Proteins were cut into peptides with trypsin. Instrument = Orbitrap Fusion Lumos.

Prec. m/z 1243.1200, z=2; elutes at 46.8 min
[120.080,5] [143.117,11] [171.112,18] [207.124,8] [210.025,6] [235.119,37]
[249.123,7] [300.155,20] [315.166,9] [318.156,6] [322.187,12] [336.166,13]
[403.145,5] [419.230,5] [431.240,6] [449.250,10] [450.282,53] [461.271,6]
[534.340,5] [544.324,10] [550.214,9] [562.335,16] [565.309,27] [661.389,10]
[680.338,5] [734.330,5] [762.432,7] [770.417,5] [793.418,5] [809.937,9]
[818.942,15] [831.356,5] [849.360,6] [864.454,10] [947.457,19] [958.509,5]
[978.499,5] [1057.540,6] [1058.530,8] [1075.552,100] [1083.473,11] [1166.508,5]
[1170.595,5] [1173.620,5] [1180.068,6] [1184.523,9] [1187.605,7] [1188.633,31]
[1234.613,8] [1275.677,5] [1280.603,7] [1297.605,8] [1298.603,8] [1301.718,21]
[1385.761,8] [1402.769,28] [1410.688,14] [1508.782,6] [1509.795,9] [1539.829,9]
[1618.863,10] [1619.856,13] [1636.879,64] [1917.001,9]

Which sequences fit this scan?
GLEFTDADPHTLLPNALDDFRK
Probability correct: 99%

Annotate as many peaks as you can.
Imm-F = 120.080, a(2)+ = 143.117, b(2)+ = 171.112, PH-CO internal = 207.124, PH internal = 235.119, FT internal = 249.123, b(3)+ = 300.155, PHT-H2O internal = 318.156, PHT internal = 336.166, TDAD internal = 403.145, PHTL internal = 449.250, y(3)+ = 450.282, PHTLL internal = 562.335, y(4)+ = 565.309, y(5)+ = 680.338, b(7)+ = 734.330, y(13)++ = 770.417, y(6)+ = 793.418, y(14)-H2O++ = 809.937, y(14)++ = 818.942, b(8)-H2O+ = 831.356, b(8)+ = 849.360, y(7)+ = 864.454, y(8)+ = 978.499, y(9)-H2O+ = 1057.540, y(9)-NH3+ = 1058.530, y(9)+ = 1075.552, b(10)+ = 1083.473, b(11)-H2O+ = 1166.508, b(11)+ = 1184.523, y(10)+ = 1188.633, p-NH3++ = 1234.613, b(12)+ = 1297.605, b(12)+ iso1 = 1298.603, y(11)+ = 1301.718, y(12)+ = 1402.769, b(13)+ = 1410.688, y(13)+ = 1539.829, y(14)-H2O+ = 1618.863, y(14)-NH3+ = 1619.856, y(14)+ = 1636.879